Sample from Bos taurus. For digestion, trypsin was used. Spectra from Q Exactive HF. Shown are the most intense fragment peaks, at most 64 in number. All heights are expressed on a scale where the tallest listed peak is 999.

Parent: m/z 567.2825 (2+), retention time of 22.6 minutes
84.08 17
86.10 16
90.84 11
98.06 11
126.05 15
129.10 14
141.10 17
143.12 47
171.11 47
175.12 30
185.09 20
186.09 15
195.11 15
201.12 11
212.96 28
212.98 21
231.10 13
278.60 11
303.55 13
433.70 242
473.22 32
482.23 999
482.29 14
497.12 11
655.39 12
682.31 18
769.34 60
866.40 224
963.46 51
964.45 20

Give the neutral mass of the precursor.
First m/z − 1.00728, then × 2: 1132.550 Da.

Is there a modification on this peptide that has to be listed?
No reportable modification.

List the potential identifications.
VAPPSSYQER (99%)

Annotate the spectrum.
143.12: a2; 171.11: b2; 175.12: y1; 185.09: PS internal; 195.11: PP internal; 433.70: y7 2+; 473.22: y8-H2O 2+; 482.23: y8 2+; 682.31: y5; 769.34: y6; 866.40: y7